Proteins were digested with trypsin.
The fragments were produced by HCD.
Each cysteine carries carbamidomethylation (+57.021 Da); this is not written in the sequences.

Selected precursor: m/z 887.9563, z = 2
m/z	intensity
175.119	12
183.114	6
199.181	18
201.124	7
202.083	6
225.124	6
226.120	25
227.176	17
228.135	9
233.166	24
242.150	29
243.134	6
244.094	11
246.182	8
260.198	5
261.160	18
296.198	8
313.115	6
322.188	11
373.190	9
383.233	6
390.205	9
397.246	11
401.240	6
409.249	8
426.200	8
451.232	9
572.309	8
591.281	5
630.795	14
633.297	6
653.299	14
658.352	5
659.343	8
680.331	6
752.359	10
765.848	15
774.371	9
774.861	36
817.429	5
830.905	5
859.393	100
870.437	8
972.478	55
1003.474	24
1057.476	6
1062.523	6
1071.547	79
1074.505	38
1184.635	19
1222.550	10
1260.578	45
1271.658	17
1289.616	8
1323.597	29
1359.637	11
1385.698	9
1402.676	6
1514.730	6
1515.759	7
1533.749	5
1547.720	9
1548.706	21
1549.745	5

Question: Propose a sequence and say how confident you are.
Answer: FLENSIVLPENETNR, probability 99%

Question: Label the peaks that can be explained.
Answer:
- y1, 175.119
- y5, 633.297
- y7, 859.393
- y8, 972.478
- y9, 1071.547
- y10, 1184.635
- y11, 1271.658
- b2, 261.160
- b3, 390.205
- b5, 591.281
- b12, 1385.698
- a2, 233.166
Probable co-eluting peptide: ILSTVWANHVSDEFR [z=2] - b2 227.176, y2 322.188, y3 451.232, y6 752.359, y9 1074.505, y10 1260.578, y13 1547.720